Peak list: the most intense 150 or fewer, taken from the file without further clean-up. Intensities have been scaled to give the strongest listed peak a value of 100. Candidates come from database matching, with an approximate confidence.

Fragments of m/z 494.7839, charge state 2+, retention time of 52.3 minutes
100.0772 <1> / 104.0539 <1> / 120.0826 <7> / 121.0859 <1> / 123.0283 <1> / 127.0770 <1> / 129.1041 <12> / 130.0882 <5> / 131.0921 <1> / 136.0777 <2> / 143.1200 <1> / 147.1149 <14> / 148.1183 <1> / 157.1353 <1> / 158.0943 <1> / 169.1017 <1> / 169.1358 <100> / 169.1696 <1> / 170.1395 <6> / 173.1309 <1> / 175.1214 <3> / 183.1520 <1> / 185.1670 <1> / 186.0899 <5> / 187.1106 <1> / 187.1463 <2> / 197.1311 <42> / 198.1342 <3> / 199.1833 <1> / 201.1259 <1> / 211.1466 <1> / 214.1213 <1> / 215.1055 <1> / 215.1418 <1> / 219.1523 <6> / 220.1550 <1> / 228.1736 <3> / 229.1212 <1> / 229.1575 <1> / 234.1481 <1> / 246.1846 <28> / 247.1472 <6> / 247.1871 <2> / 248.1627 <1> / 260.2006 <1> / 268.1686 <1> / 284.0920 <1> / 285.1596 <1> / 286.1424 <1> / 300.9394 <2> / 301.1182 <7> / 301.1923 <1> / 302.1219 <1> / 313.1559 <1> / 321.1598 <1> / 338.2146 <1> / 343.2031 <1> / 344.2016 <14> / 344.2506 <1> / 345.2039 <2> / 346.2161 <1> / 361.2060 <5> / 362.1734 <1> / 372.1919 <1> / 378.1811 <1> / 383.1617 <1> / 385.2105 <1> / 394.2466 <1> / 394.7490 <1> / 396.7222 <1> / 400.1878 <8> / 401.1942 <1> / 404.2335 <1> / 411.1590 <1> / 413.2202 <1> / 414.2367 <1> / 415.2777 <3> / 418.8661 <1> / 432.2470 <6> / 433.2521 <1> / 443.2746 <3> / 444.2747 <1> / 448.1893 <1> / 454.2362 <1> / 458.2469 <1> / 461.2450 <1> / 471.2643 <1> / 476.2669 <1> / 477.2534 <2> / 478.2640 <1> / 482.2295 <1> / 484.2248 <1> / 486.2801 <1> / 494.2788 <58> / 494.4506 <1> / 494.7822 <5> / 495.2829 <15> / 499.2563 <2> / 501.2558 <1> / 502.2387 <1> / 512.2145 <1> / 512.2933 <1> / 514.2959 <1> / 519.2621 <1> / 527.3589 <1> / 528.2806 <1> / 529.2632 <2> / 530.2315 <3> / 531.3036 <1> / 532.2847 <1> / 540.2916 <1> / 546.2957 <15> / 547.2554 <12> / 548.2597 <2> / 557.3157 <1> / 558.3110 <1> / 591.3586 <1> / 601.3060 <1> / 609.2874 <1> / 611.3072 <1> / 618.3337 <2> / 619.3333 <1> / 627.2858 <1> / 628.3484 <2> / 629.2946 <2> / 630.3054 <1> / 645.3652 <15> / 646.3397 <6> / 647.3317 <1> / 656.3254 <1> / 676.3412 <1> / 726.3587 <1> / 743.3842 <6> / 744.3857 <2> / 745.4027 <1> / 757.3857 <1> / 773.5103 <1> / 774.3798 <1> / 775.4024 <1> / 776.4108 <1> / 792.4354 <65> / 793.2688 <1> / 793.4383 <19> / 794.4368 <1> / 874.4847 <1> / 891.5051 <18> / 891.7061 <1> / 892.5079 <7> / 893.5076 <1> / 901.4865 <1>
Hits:
- PVFVNADVK	near certain, 99%
Modified residues: none
Chemical formula: C46H73N11O13
Theoretical neutral mass: 987.5389 Da
Intensity explained: 74%
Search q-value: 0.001
Organism: Carnobacterium maltaromaticum
Neutral mass: 987.553 Da
Cleavage: one end was not made by the enzyme
Stretches of unproven order: none
Peaks accounted for:
147.1149,y1 +K
246.1846,y2 +V
432.2470,y4 +AD
546.2957,y5 +N
645.3652,y6 +V
792.4354,y7 +F
396.7222,y7(2+)
891.5051,y8 +V
197.1311,b2 +PV
344.2016,b3 +F
443.2746,b4 +V
557.3157,b5 +N
628.3484,b6 +A
743.3842,b7 +D
129.1041,y1-18
130.0882,y1-17
228.1736,y2-18
229.1575,y2-17
343.2031,y3-18
414.2367,y4-18
528.2806,y5-18
529.2632,y5-17
775.4024,y7-17
874.4847,y8-17
540.2916,b5-17
726.3587,b7-17
169.1358,a2
415.2777,a4
494.7822,precursor(2+)
158.0943,internal-NA-28
186.0899,internal-NA
187.1106,internal-DV-28
214.1213,internal-VN
215.1055,internal-DV
219.1523,internal-VF-28
247.1472,internal-VF
285.1596,internal-VNA
286.1424,internal-ADV
301.1182,internal-NAD
346.2161,internal-VFV
400.1878,internal-VNAD
120.0826,imm F
121.0859,imm F+i
131.0921,y1-17+i
148.1183,y1+i
170.1395,a2+i
198.1342,b2+i
220.1550,internal-VF-28+i
247.1871,y2+i
302.1219,internal-NAD+i
345.2039,b3+i
401.1942,internal-VNAD+i
433.2521,y4+i
444.2747,b4+i
744.3857,b7+i
776.4108,y7-17+i
793.4383,y7+i
794.4368,y7+2i
892.5079,y8+i
893.5076,y8+2i

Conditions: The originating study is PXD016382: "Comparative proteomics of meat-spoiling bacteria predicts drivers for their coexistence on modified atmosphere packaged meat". Conditions of this sample: material: bacterial cells; medium: meat simulation medium; time: exponential growth phase. Proteolysis was carried out with trypsin. The instrument was Q Exactive HF-X, and the fragmentation method was HCD.